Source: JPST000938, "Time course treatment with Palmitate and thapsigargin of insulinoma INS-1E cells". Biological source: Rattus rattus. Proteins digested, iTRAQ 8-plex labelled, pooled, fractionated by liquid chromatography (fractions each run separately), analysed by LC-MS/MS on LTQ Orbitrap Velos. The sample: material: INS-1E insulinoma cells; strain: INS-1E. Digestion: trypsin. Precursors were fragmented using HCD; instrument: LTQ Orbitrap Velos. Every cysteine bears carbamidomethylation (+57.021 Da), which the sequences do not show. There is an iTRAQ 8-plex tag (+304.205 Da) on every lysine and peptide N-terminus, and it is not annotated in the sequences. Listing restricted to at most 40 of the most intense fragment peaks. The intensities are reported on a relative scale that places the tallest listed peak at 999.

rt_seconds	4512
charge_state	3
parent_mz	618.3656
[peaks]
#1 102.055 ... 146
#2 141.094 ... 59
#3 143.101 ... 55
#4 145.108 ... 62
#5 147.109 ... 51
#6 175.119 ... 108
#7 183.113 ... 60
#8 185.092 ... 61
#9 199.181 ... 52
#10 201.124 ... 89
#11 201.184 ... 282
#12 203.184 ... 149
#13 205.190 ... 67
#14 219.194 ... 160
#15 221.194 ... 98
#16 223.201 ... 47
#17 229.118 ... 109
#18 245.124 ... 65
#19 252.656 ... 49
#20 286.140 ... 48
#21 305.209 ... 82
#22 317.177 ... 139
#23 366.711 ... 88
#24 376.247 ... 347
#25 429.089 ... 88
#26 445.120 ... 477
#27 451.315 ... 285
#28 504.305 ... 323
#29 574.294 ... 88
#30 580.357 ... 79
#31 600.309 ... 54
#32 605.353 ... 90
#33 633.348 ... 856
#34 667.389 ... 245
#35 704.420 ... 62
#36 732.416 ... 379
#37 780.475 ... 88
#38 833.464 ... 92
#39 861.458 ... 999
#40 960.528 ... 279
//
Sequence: AQEVEVLLSEK
ID confidence: 0.99
Not ruled out: n/a
Elemental formula: C68[13C]14H141N19[15N]2O26
Theoretical neutral mass: 1852.0767 Da
Backbone bonds with an ion: 10 of 10
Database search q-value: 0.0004
Protein: GRIP1-associated protein 1 (Gripap1, Q9JHZ4)
Precursor neutral mass: 1852.075 Da
Order taken from the database: none
What each peak is: b5 (861.458) | b3 (633.348) | b4 (732.416) | b1 (376.247) | b2 (504.305) | y1 (451.315) | b6 (960.528) | y3 (667.389) | immonium E (102.055) | internal-EV (229.118) | a5 (833.464) | a3 (605.353) | internal-LS (201.124) | y4 (780.475) | cleaved tag (305.209) | y2 (580.357) | a4 (704.420) | internal-LS-H2O (183.113)